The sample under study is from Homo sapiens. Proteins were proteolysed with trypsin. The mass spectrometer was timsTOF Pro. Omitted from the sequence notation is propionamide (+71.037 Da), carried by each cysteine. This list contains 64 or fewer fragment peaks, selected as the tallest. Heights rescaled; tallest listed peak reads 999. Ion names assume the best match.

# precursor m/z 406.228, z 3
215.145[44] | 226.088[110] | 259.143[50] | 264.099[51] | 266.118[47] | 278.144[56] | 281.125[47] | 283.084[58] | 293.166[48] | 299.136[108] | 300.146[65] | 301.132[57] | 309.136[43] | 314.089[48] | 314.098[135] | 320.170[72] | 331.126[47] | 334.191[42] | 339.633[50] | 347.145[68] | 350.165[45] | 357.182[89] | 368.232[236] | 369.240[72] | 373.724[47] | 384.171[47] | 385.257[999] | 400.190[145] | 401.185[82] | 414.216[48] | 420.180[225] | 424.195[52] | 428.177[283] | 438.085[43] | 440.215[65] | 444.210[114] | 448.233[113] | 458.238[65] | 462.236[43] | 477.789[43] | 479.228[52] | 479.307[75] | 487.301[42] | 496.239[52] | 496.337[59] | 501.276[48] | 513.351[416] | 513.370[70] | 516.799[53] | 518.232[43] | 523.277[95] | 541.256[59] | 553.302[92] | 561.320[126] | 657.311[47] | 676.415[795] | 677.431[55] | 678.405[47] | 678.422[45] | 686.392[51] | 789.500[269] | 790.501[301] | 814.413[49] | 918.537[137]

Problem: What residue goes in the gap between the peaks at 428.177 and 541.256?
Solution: The observed gap, 113.079, agrees with the residue mass of leucine or isoleucine (L/I), 113.084.

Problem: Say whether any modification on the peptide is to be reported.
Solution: None.

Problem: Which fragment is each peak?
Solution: y3 +PLR at 385.257, y4 +K at 513.351, y5 +Y at 676.415, y6 +L at 789.500, y7 +E at 918.537, y8(2+) +N at 516.799, b3 +PSN at 299.136, b4 +E at 428.177, b5 +L at 541.256, y3-NH3 at 368.232, b3-H2O at 281.125, b7-H2O at 814.413, internal SNE at 331.126, internal SNEL at 444.210

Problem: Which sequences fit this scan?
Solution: PSNELYKPLR (near certain, 99%)